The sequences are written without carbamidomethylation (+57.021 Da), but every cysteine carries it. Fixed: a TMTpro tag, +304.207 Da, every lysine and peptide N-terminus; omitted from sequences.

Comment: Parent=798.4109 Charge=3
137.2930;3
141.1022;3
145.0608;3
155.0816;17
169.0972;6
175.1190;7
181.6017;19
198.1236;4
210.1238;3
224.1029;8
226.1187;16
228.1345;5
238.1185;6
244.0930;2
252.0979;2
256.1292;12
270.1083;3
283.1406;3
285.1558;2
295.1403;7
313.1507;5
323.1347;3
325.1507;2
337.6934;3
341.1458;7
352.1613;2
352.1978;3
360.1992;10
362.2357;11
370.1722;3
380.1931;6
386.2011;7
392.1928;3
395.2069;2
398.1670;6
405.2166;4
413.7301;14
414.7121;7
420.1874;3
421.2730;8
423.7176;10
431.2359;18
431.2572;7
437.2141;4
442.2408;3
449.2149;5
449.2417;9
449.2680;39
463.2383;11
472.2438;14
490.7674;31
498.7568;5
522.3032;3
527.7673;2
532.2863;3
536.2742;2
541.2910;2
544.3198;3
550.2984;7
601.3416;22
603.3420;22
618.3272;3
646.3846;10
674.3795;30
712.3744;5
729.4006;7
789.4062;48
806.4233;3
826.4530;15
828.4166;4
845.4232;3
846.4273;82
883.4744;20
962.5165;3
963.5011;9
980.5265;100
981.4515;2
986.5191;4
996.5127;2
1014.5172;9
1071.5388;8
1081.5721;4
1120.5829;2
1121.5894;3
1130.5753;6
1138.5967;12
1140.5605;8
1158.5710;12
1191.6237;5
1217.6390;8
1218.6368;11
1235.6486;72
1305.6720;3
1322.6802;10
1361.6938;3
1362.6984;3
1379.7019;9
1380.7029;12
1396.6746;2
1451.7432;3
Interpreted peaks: 175.12 y1, 360.20 y3, 431.24 y4, 544.32 y5, 601.34 y6, 729.40 y7, 826.45 y8, 413.73 y8^2+, 883.47 y9, 442.24 y9^2+, 980.53 y10, 490.77 y10^2+, 1081.57 y11, 541.29 y11^2+, 1138.60 y12, 1235.65 y13, 618.33 y13^2+, 1322.68 y14, 1379.70 y15, 362.24 b1, 449.27 b2, 603.34 b4, 674.38 b5, 789.41 b6, 846.43 b7, 1014.52 b9, 1071.54 b10, 1158.57 b11, 712.37 y7-NH3, 405.22 y8-NH3^2+, 963.50 y10-NH3, 532.29 y11-H2O^2+, 1120.58 y12-H2O, 1217.64 y13-H2O, 1361.69 y15-H2O, 431.26 b2-H2O, 828.42 b7-H2O, 996.51 b9-H2O, 1140.56 b11-H2O, 421.27 a2, 646.38 a5, 986.52 a9, 1130.58 a11, 141.10 internal PA-CO, 145.06 internal GS, 155.08 internal PG, 169.10 internal PA, 198.12 internal PQ-CO, 226.12 internal PQ, 238.12 internal PGT-H2O, 244.09 internal GAD, 256.13 internal PGT, 270.11 internal DGP, 283.14 internal GPQ, 313.15 internal SPGA, 341.15 internal PGAD, 380.19 internal PGPQ, 398.17 internal PGADG, 437.21 internal PGPQG, 550.30 internal PGPQGI, 1121.59 y12-H2O iso1, 1218.64 y13-H2O iso1, 1362.70 y15-H2O iso1, 1380.70 y15 iso1
ID: GSPGADGPAGSPGTPGPQGIAGQR
Conf.: 99%
PTMs: only the fixed ones; Monoisotopic mass: 2392.2056 Da; Share of listed intensity explained: 83%; Protein: Collagen alpha-1(I) chain (Col1a1, P11087); Protein positions: 924-947; Species: Mus musculus; Observed mass: 2392.211 Da; Residues the ladder does not order: P3-G4, P8-A9, G22-Q23

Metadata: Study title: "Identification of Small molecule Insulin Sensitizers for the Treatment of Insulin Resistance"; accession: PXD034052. The sample is from Mus musculus. Sample details: multiplex: pooled TMTpro-16plex channels of mixed experimental conditions. Digestion enzyme: trypsin. The instrument in this experiment was Orbitrap Eclipse; ions were fragmented by HCD.